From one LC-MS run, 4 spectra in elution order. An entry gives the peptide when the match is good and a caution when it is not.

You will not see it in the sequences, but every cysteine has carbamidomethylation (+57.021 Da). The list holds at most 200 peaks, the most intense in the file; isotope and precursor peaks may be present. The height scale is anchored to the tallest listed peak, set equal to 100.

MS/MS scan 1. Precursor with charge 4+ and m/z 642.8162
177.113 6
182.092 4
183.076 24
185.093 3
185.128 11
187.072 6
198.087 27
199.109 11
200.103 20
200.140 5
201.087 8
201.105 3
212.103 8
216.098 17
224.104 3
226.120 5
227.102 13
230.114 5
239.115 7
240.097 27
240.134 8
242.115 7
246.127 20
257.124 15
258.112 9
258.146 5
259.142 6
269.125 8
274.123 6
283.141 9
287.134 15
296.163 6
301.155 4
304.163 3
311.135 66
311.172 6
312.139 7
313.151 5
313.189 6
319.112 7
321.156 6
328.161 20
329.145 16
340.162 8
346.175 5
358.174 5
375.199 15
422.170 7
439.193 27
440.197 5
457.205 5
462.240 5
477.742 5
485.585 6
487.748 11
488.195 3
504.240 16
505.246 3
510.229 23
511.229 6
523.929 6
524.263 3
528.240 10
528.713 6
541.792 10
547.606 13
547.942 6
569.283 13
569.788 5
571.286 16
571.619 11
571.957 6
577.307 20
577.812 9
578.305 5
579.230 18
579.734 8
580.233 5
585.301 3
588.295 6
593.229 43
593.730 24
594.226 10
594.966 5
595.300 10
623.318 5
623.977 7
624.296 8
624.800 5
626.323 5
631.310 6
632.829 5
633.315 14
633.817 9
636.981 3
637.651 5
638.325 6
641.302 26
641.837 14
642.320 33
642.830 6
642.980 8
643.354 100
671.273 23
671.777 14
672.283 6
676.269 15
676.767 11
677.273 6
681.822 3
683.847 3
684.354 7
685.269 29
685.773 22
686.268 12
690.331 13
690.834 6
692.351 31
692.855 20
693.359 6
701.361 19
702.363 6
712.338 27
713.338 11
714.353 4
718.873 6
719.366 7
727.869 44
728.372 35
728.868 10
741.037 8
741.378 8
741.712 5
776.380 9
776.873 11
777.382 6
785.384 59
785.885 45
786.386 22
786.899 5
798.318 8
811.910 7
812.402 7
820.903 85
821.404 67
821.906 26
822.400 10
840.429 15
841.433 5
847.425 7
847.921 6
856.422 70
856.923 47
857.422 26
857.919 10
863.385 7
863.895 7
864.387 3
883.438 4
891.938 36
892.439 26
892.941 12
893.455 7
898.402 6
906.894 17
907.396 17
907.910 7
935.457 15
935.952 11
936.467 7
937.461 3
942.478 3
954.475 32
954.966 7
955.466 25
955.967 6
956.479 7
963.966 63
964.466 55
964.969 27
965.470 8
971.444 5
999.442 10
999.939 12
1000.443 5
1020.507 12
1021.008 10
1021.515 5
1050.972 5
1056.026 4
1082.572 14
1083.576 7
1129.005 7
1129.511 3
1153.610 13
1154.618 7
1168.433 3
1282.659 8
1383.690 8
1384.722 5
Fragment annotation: 304.163 is y2, 375.199 is y3, 504.240 is y4, 321.156 is y5++, 712.338 is y6, 840.429 is y7, 954.475 is y8, 477.742 is y8++, 1082.572 is y9, 541.792 is y9++, 1153.610 is y10, 577.307 is y10++, 1282.659 is y11, 1383.690 is y12, 692.351 is y12++, 727.869 is y13++, 485.585 is y13+++, 523.929 is y14+++, 820.903 is y15++, 547.606 is y15+++, 571.286 is y16+++, 891.938 is y17++, 594.966 is y17+++, 935.457 is y18++, 623.977 is y18+++, 1020.507 is y20++, 1056.026 is y21++, 201.087 is b2, 329.145 is b3, 457.205 is b4, 528.240 is b5, 785.384 is b8, 856.422 is b9, 963.966 is b20++, 287.134 is y2-NH3, 358.174 is y3-NH3, 632.829 is y11-H2O++, 633.315 is y11-NH3++, 683.847 is y12-NH3++, 718.873 is y13-H2O++, 719.366 is y13-NH3++, 776.380 is y14-H2O++, 776.873 is y14-NH3++, 811.910 is y15-H2O++, 812.402 is y15-NH3++, 847.425 is y16-H2O++, 883.438 is y17-NH3++, 183.076 is b2-H2O, 311.135 is b3-H2O, 439.193 is b4-H2O, 510.229 is b5-H2O, 623.318 is b6-H2O, 624.296 is b6-NH3, 955.466 is b20-NH3++, 301.155 is a3, 185.128 is internal AL, 187.072 is internal AD, 198.087 is internal GSA-H2O, 200.103 is internal AQ, 200.140 is internal AK, 212.103 is internal SAA-H2O, 216.098 is internal GSA, 230.114 is internal SAA, 240.134 is internal LGS-H2O, 257.124 is internal QQ, 258.146 is internal LGS, 313.189 is internal QAL, 328.161 is internal AQQ, 201.105 is internal AQ isotope, 312.139 is b3-H2O isotope, 440.197 is b4-H2O isotope, 505.246 is y4 isotope, 511.229 is b5-H2O isotope, 524.263 is y14+++ isotope, 547.942 is y15+++ isotope, 571.619 is y16+++ isotope, 571.957 is y16+++ 2nd isotope, 577.812 is y10++ isotope, 595.300 is y17+++ isotope, 633.817 is y11-NH3++ isotope, 684.354 is y12-NH3++ isotope, 692.855 is y12++ isotope, 693.359 is y12++ 2nd isotope, 713.338 is y6 isotope, 728.372 is y13++ isotope, 728.868 is y13++ 2nd isotope, 777.382 is y14-NH3++ isotope, 786.386 is b8 isotope, 821.404 is y15++ isotope, 821.906 is y15++ 2nd isotope, 822.400 is y15++ 3rd isotope, 841.433 is y7 isotope, 847.921 is y16-H2O++ isotope, 857.422 is b9 isotope, 892.439 is y17++ isotope, 892.941 is y17++ 2nd isotope, 935.952 is y18++ isotope, 955.967 is b20-NH3++ isotope, 964.466 is b20++ isotope, 964.969 is b20++ 2nd isotope, 965.470 is b20++ 3rd isotope, 1021.008 is y20++ isotope, 1021.515 is y20++ 2nd isotope, 1083.576 is y9 isotope, 1154.618 is y10 isotope
Peptide candidates:
1. EAQQALGSAAADATEAKNKAHEAER as its M+1 isotope (confidence 0.90)

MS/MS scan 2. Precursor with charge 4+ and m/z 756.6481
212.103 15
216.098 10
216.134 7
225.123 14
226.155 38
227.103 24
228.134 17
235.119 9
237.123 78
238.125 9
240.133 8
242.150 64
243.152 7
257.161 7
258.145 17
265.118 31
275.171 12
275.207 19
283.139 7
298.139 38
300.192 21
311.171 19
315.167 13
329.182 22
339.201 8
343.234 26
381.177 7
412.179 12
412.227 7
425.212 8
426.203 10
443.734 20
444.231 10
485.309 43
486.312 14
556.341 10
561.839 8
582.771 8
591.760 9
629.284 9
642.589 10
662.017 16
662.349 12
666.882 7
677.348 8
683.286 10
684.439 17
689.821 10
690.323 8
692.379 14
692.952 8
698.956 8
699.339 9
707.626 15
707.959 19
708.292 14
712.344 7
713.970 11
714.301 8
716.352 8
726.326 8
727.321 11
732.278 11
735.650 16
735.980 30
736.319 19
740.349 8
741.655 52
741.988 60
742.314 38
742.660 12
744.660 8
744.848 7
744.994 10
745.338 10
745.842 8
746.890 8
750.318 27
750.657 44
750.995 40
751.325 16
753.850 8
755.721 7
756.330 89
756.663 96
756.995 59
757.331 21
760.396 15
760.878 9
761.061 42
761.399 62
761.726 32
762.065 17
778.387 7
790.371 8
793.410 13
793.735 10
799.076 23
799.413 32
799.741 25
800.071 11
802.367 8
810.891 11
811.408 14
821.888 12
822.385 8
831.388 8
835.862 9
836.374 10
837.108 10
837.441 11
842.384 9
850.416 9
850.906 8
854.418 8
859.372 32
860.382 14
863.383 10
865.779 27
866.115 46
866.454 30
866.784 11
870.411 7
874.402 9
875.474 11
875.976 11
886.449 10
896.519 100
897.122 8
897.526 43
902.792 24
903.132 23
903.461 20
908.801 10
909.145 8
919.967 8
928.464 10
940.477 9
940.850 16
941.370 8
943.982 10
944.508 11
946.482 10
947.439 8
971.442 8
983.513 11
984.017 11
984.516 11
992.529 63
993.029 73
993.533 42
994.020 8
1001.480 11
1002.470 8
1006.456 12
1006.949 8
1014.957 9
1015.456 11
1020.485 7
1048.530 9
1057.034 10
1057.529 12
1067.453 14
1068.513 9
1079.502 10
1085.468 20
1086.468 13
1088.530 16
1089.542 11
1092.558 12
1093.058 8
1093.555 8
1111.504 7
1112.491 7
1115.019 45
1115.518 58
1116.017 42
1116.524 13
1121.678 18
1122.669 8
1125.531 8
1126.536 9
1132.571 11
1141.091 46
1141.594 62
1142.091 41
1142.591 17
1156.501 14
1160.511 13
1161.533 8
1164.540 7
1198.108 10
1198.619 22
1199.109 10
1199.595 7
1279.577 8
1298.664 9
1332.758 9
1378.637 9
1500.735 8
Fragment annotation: 275.171 is y2, 485.309 is y4, 556.341 is y5, 684.439 is y6, 896.519 is y8, 1121.678 is y10, 1332.758 is y12, 666.882 is y12++, 746.890 is y13++, 811.408 is y14++, 875.474 is y15++, 943.982 is y16++, 992.529 is y17++, 662.017 is y17+++, 1057.034 is y18++, 1092.558 is y19++, 1141.091 is y20++, 761.061 is y20+++, 1198.108 is y21++, 799.076 is y21+++, 865.779 is y23+++, 908.801 is y24+++, 946.482 is y25+++, 300.192 is b3, 257.161 is y2-H2O, 258.145 is y2-NH3, 983.513 is y17-H2O++, 1048.530 is y18-NH3++, 1132.571 is y20-NH3++, 283.139 is internal NPA, 298.139 is internal PAE, 315.167 is internal SIN, 339.201 is internal PLQ, 412.179 is internal NPAE, 486.312 is y4 isotope, 662.349 is y17+++ isotope, 761.399 is y20+++ isotope, 761.726 is y20+++ 2nd isotope, 762.065 is y20+++ 3rd isotope, 799.413 is y21+++ isotope, 799.741 is y21+++ 2nd isotope, 800.071 is y21+++ 3rd isotope, 866.115 is y23+++ isotope, 866.454 is y23+++ 2nd isotope, 866.784 is y23+++ 3rd isotope, 875.976 is y15++ isotope, 897.526 is y8 isotope, 984.017 is y17-H2O++ isotope, 984.516 is y17-H2O++ 2nd isotope, 993.029 is y17++ isotope, 993.533 is y17++ 2nd isotope, 1057.529 is y18++ isotope, 1093.058 is y19++ isotope, 1093.555 is y19++ 2nd isotope, 1141.594 is y20++ isotope, 1142.091 is y20++ 2nd isotope, 1142.591 is y20++ 3rd isotope, 1198.619 is y21++ isotope
Peptide candidates:
1. SVLQ(deam)SINPAEPHKECPNPKPDKAPLQK (confidence 0.50)
2. SVLQSIN(deam)PAEPHKECPNPKPDKAPLQK (confidence 0.25)
3. SVLQSINPAEPHKECPNPKPDKAPLQK as its M+1 isotope (confidence 0.20)

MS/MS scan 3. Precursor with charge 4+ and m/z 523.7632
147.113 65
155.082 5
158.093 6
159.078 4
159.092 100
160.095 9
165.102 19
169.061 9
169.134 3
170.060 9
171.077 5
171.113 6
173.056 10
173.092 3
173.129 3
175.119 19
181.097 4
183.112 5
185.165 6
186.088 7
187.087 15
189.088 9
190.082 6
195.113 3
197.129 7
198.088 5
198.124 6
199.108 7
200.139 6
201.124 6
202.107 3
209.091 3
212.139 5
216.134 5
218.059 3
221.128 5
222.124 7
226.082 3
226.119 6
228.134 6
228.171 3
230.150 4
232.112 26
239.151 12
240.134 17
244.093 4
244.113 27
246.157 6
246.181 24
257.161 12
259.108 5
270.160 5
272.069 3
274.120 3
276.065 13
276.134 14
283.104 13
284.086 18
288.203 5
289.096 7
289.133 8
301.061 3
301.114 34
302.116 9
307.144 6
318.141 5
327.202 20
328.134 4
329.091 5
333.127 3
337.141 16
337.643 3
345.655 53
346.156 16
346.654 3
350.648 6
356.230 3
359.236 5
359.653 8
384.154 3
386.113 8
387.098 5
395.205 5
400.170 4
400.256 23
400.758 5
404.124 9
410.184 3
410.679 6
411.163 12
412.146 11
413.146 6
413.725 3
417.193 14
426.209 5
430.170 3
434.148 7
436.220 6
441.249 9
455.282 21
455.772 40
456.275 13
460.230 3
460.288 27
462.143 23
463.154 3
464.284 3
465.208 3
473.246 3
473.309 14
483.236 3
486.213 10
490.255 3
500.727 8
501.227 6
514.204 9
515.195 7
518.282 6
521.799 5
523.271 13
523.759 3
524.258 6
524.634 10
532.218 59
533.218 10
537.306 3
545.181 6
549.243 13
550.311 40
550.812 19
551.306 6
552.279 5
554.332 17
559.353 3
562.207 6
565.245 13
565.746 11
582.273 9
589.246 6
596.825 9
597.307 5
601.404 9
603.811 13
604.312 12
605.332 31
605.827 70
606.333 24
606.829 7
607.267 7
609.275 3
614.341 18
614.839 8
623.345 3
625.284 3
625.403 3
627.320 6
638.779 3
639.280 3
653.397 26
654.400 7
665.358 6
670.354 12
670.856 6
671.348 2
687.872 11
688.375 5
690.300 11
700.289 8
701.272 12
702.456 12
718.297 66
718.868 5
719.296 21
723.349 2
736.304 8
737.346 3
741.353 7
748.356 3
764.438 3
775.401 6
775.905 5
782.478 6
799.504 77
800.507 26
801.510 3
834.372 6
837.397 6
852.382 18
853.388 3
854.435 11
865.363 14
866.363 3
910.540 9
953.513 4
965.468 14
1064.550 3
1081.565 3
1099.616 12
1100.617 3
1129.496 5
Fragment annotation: 147.113 is y1, 246.181 is y2, 473.309 is y4, 601.404 is y5, 702.456 is y6, 799.504 is y7, 400.256 is y7++, 464.284 is y8++, 521.799 is y9++, 1099.616 is y10, 550.311 is y10++, 614.341 is y11++, 687.872 is y12++, 257.161 is b2, 417.193 is b3, 532.218 is b4, 718.297 is b5, 359.653 is b5++, 865.363 is b6, 228.171 is y2-H2O, 782.478 is y7-NH3, 910.540 is y8-NH3, 455.282 is y8-H2O++, 455.772 is y8-NH3++, 605.332 is y11-H2O++, 605.827 is y11-NH3++, 239.151 is b2-H2O, 240.134 is b2-NH3, 400.170 is b3-NH3, 514.204 is b4-H2O, 515.195 is b4-NH3, 700.289 is b5-H2O, 701.272 is b5-NH3, 350.648 is b5-H2O++, 690.300 is a5, 158.093 is internal QG-CO, 171.113 is internal PT-CO, 173.056 is internal GD, 181.097 is internal PT-H2O, 186.088 is internal QG, 198.124 is internal QP-CO, 199.108 is internal PT, 200.139 is internal NL-CO, 212.139 is internal TK-H2O, 226.119 is internal QP, 228.134 is internal NL, 230.150 is internal TK, 244.093 is internal DQ, 274.120 is internal DW-CO, 276.065 is internal CD, 276.134 is internal FQ, 289.096 is internal QC, 301.114 is internal QGD, 302.116 is internal DW, 327.202 is internal PTK, 356.230 is internal KNL, 404.124 is internal QCD, 441.249 is internal PTKN, 462.143 is internal CDW, 554.332 is internal PTKNL, 653.397 is internal PTKNLV, 159.092 is Imm-W, 160.095 is Imm-W isotope, 400.758 is y7++ isotope, 456.275 is y8-NH3++ isotope, 533.218 is b4 isotope, 550.812 is y10++ isotope, 606.333 is y11-NH3++ isotope, 606.829 is y11-NH3++ 2nd isotope, 614.839 is y11++ isotope, 654.400 is internal PTKNLV isotope, 688.375 is y12++ isotope, 719.296 is b5 isotope, 800.507 is y7 isotope, 801.510 is y7 2nd isotope, 866.363 is b6 isotope, 1100.617 is y10 isotope
Peptide candidates:
1. KQCDWFQGDQPTKNLVK (confidence 0.99)

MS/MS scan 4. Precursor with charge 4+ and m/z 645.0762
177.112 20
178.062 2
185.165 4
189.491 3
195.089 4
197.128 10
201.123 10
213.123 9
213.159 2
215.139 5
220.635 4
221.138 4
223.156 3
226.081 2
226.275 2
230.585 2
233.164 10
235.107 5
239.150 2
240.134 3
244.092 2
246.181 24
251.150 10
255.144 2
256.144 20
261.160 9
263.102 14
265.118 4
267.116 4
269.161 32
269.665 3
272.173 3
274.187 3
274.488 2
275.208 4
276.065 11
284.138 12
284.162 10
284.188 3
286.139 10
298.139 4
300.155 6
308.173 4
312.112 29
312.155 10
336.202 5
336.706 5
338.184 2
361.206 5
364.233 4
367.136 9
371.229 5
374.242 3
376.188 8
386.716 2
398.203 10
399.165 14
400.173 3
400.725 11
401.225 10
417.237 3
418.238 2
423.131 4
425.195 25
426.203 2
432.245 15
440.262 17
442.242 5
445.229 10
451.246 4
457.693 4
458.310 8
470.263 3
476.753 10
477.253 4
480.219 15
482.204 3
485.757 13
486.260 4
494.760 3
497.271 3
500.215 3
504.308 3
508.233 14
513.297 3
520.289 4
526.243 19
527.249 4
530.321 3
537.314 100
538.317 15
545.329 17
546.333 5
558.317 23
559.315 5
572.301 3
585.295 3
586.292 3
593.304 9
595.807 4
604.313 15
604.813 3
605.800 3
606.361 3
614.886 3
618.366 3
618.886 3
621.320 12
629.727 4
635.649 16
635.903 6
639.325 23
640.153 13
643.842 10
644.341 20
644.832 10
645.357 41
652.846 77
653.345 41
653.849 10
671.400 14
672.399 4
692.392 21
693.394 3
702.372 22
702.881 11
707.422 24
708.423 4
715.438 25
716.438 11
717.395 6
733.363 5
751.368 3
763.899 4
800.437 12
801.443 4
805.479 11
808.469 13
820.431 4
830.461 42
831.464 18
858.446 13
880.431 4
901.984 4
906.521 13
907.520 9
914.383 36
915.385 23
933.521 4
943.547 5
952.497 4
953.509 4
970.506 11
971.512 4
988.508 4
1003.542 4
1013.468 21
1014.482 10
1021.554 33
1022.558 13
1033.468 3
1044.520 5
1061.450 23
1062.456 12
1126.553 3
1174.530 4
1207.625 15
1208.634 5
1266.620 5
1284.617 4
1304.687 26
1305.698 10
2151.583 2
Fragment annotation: 275.208 is y2, 504.308 is y4, 692.392 is y6, 805.479 is y7, 269.161 is y7+++, 906.521 is y8, 1021.554 is y9, 1207.625 is y10, 604.313 is y10++, 1304.687 is y11, 652.846 is y11++, 702.372 is y12++, 312.112 is b2, 425.195 is b3, 526.243 is b4, 639.325 is b5, 914.383 is b7, 457.693 is b7++, 1061.450 is b8, 1174.530 is b9, 338.184 is y6-NH3++, 1003.542 is y9-H2O, 595.807 is y10-NH3++, 508.233 is b4-H2O, 621.320 is b5-H2O, 376.188 is internal DFI, 399.165 is internal PWD, 423.131 is internal CDF, 500.215 is internal PWDT, 400.173 is internal PWD isotope, 527.249 is b4 isotope, 604.813 is y10++ isotope, 653.345 is y11++ isotope, 653.849 is y11++ 2nd isotope, 693.394 is y6 isotope, 907.520 is y8 isotope, 915.385 is b7 isotope, 1022.558 is y9 isotope, 1062.456 is b8 isotope, 1208.634 is y10 isotope, 1305.698 is y11 isotope
Peptide candidates:
1. (carb)-MHITLCDFIVPWDTLSTTQKK (confidence 0.99)

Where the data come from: Biological source: Homo sapiens. Recorded for this sample: strain: primary adipose-derived stem cells; medium: StemPro E8 serum- and albumin-free medium; time: 24 h preconditioning; method: nanoUPLC C18 reversed phase, Q Exactive Plus, positive mode, label-free. Proteins were proteolysed with trypsin. Ion dissociation was performed by HCD.